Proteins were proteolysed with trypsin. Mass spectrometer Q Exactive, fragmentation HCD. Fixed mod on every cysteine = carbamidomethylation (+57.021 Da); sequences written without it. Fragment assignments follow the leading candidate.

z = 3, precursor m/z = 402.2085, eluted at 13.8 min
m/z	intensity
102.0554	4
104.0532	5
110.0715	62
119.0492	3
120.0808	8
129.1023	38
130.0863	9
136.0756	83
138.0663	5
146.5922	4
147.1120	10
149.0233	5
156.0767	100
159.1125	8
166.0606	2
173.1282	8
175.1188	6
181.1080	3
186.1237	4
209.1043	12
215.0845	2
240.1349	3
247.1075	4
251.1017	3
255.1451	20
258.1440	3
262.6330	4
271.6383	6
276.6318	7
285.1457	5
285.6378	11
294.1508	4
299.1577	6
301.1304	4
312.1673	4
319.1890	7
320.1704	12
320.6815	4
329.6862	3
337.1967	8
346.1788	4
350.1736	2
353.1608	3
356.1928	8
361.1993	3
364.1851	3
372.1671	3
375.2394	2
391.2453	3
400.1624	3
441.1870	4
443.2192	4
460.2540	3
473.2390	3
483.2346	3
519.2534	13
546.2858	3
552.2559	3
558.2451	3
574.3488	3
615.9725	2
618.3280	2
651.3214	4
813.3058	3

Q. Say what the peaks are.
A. {"156.0767": "y1 +H", "255.1451": "y2 +V", "356.1928": "y3 +T", "519.2534": "y4 +Y", "618.3280": "y5 +V", "337.1967": "b3 +KAH", "294.1508": "b5++ +YS", "138.0663": "y1-H2O", "319.1890": "b3-H2O", "320.1704": "b3-NH3", "483.2346": "b4-NH3", "285.1457": "b5-H2O++", "285.6378": "b5-NH3++", "181.1080": "internal AH-CO", "209.1043": "internal AH", "251.1017": "internal YS", "301.1304": "internal HY", "346.1788": "internal VYT-H2O", "350.1736": "internal YSV", "364.1851": "internal VYT", "372.1671": "internal AHY", "110.0715": "H immonium", "136.0756": "Y immonium"}

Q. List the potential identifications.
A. KAHYSVYTVH
Probability correct: 99%

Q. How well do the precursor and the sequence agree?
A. Calc. m/z 402.2085, error 0.0 ppm.

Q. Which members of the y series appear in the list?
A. y1, y2, y3, y4 and y5.